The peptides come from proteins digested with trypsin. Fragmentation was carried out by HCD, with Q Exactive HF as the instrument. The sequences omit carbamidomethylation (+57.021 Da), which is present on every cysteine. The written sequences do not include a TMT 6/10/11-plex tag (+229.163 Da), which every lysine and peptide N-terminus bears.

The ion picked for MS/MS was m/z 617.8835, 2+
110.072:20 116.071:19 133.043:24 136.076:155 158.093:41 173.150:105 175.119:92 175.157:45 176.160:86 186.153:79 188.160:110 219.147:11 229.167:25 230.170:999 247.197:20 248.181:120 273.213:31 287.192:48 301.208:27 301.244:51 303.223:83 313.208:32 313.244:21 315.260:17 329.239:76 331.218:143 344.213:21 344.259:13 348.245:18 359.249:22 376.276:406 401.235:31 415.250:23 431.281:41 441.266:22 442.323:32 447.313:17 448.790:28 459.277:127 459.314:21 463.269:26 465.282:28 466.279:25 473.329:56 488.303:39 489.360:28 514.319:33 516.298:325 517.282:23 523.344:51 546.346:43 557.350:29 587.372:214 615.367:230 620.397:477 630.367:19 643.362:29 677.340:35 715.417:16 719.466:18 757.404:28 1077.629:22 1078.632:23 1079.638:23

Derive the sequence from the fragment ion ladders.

The precursor ion (m/z 617.8835, charge 2+) has a neutral mass of 1233.752 Da.

y ladder (C-terminus first), start = water + proton (19.018):
y1 376.276: +357.258 = K(+229.16)
y2 523.344: +147.068 = F
y3 620.397: +97.053 = P
y4 719.466: +99.069 = V
Interval from the last y ion to the full peptide (MH+): 515.29 = an unassigned stretch

b ions: N-terminus first, starting mass one proton (1.007):
b1 331.218: +330.211 = T with the terminal +229.16
b2 459.277: +128.059 = Q
b3 516.298: +57.021 = G
b4 615.367: +99.069 = V
Between the last b ion and the whole peptide (MH+ - H2O): 601.38 = an unassigned stretch

The peptide assignment is TQGVPFK, for which the calculated mass is 1233.749 Da.

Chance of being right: 0.99
Peak annotations:
ion	m/z
y1	376.276
y2	523.344
y3	620.397
y4	719.466
b1	331.218
b2	459.277
b3	516.298
b4	615.367
y1-NH3	359.249
b2-H2O	441.266
a1	303.223
a2	431.281
a3	488.303
a4	587.372
whole tag	230.170